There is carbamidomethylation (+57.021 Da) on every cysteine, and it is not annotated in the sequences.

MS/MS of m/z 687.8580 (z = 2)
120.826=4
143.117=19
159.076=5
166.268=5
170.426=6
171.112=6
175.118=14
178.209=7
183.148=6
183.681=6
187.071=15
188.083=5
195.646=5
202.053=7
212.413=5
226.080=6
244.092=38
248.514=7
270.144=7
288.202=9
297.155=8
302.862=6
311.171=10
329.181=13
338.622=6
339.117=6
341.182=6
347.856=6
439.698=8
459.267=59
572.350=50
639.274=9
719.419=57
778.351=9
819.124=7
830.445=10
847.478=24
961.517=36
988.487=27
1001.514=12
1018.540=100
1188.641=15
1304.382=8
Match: GEGLGNQFLGNIR
Confidence: 0.99
Other possibilities: none in contention
Molecular formula: C59H95N19O19
Monoisotopic mass: 1373.7052 Da
Error: -2.7 ppm
Matched intensity: 72%
Neutral mass: 1373.701 Da
Residues the ladder does not order: G1-E2, G10-N11
Fragment ions: [(175.118, "y1"), (288.202, "y2"), (459.267, "y4"), (572.350, "y5"), (719.419, "y6"), (847.478, "y7"), (961.517, "y8"), (1018.540, "y9"), (1188.641, "y11"), (187.071, "b2"), (244.092, "b3"), (830.445, "y7-NH3"), (1001.514, "y9-NH3"), (226.080, "b3-H2O"), (639.274, "b7-NH3"), (159.076, "a2"), (143.117, "int(GL-CO)"), (171.112, "int(GL)")]

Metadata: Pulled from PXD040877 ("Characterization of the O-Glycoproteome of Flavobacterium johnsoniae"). Sample organism: Flavobacterium johnsoniae UW101. Experimental condition: strain: UW101; extract: SDS-PAGE gel bands, trypsin digest. Enzyme: trypsin. MS/MS acquired on Orbitrap Fusion Lumos.